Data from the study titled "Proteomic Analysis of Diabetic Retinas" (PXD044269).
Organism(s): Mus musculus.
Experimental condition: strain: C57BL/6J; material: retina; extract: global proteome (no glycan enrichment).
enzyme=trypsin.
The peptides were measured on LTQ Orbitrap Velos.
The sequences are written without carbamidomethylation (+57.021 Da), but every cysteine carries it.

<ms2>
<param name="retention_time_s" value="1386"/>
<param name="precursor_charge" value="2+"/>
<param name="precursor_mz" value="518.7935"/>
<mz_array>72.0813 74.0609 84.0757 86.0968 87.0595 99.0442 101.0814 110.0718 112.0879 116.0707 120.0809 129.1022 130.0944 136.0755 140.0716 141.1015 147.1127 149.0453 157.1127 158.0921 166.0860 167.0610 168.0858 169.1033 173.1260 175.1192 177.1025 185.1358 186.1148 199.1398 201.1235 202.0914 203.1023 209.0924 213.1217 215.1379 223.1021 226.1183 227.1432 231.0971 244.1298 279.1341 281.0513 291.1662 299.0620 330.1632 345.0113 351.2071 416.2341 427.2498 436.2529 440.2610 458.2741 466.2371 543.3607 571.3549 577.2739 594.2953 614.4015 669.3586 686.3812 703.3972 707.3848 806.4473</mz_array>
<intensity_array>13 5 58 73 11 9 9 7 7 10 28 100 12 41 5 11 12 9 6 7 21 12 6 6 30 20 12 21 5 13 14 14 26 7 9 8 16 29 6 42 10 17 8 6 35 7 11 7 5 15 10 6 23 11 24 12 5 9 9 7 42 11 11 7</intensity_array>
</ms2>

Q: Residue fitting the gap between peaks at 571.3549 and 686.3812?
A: The residue matching the gap of 115.0263 is aspartate (D), residue mass 115.0269.

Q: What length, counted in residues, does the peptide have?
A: The peptide is 9 residues long.

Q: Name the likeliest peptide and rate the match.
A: RTLSIDKGF
Reliability: 99%

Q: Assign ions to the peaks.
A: y1 166.09; y3 351.21; b4 458.27; b5 571.35; b6 686.38; b8++ 436.25; b4-H2O 440.26; b6-NH3 669.36; b8-H2O++ 427.25; a5 543.36; T immonium 74.06; L/I immonium 86.10; R-NH3 immonium 112.09; F immonium 120.08

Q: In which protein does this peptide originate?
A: ATP-dependent 6-phosphofructokinase, liver type (Pfkl, P12382), residues 772 to 780.

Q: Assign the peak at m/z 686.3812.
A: m/z 686.3812 corresponds to b6, i.e. the first 6 residues (RTLSID), charge 1+.

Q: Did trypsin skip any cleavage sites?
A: Yes; the enzyme missed 2, after R1 and K7.

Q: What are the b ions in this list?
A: b4, b5, b6 and b8.